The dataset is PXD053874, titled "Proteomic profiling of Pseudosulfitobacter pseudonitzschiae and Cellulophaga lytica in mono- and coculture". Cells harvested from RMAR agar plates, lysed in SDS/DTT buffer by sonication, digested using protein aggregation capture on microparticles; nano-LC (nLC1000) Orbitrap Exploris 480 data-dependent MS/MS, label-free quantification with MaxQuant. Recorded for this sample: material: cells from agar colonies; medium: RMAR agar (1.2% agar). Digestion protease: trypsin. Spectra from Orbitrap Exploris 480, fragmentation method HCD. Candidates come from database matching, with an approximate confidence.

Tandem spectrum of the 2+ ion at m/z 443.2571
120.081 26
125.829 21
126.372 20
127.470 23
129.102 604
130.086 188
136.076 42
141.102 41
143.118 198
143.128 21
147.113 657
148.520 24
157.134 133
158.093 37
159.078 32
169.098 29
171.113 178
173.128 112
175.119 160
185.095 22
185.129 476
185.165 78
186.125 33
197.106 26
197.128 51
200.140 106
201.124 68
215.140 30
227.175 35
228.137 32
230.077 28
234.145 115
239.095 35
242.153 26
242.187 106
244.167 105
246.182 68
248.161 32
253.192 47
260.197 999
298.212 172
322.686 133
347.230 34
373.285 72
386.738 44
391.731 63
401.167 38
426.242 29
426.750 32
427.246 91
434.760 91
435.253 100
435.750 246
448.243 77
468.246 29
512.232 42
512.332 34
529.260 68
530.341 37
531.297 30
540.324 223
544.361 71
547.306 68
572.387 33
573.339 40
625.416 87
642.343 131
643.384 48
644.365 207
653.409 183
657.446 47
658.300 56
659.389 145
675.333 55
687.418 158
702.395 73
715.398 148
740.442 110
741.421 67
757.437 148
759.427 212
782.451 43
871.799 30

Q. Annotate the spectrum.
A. 129.102 = y1-H2O, 130.086 = y1-NH3, 143.118 = a2, 147.113 = y1, 171.113 = b2, 242.153 = b3, 248.161 = y2, 322.686 = y6(2+), 448.243 = y4, 547.306 = y5, 644.365 = y6, 715.398 = y7

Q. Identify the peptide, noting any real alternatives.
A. AVAPVAETK, 0.99

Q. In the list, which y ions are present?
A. y1, y2, y4, y5, y6 and y7.

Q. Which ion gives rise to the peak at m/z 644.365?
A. m/z: 644.365 | Ion: y6 | Description: the last 6 residues (PVAETK), charge 1+

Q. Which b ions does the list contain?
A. b2 and b3.